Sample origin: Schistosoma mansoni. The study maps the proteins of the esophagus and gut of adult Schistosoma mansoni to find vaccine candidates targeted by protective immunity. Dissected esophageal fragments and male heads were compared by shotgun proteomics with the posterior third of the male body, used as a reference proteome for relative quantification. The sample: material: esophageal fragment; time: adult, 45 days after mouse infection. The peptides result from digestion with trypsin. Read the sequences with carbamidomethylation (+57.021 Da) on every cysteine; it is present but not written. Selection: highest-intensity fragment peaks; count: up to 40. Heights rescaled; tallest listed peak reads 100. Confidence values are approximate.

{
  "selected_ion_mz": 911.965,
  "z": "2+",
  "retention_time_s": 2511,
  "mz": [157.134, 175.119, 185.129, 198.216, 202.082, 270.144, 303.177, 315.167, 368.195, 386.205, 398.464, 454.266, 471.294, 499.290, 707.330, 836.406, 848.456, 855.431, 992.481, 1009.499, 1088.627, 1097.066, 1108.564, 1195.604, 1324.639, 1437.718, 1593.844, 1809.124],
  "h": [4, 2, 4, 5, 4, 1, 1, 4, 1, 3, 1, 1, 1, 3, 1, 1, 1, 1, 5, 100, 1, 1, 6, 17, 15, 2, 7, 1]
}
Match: AISNLESVPGGMNHLQR (99%)
Elemental formula: C76H127N25O25S
Matched intensity: 88%
Cleavages seen: 9 of 16
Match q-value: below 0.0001
Protein: Ubiquilin 1,2, putative (G4M0X2)
Protein positions: 208-224
Precursor neutral mass: 1821.915 Da
Residues the ladder does not order: A1-I2, S3-N4, P9-G10, G11-L15
Assignments:
157.134: a2
175.119: y1
185.129: b2
202.082: int SN
303.177: y2
315.167: int ISN
368.195: b4-H2O
386.205: b4
471.294: a5
499.290: b5
855.431: y7
992.481: y9-NH3
1009.499: y9
1108.564: y10
1195.604: y11
1324.639: y12
1437.718: y13